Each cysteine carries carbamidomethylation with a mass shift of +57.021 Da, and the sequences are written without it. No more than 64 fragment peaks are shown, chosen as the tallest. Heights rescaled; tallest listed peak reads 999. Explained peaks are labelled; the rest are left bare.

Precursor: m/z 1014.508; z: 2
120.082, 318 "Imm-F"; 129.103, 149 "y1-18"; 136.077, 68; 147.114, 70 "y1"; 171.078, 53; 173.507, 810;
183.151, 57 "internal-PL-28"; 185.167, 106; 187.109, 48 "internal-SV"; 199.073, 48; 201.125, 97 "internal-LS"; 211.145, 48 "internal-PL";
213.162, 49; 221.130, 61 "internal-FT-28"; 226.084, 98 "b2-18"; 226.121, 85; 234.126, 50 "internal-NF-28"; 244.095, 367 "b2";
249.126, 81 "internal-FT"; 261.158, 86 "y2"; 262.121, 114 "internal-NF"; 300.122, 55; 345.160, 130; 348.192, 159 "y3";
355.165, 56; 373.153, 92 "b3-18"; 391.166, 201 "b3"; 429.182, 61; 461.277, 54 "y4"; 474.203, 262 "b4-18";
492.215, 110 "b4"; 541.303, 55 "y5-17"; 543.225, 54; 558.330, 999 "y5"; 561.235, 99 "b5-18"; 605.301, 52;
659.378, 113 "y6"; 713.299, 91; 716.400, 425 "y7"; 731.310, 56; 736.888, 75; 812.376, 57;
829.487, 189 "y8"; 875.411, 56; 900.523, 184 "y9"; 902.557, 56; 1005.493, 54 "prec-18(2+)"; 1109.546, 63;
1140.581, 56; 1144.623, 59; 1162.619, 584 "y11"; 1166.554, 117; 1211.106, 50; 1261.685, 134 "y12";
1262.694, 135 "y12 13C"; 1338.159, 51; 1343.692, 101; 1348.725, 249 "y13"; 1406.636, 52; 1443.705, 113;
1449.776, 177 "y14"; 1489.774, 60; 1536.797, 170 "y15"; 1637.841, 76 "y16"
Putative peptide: ENFTSTSVFDALGTPLSNK, secure, 99%
PTMs: none
Calculated mass: 2026.9848 Da
From protein: Serine hydroxymethyltransferase, cytosolic (SHM2, P37291)
Species: Saccharomyces cerevisiae
Termini: one end was not made by the enzyme
Order not shown by the fragments: E1-N2, F9-D10

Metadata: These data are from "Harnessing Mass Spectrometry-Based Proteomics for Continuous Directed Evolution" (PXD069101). Sample organism: Saccharomyces cerevisiae. Sample details: method: nano C18 LC, Orbitrap Fusion DDA, label-free. The protein sample was treated with trypsin for digestion. MS/MS fragmentation: HCD.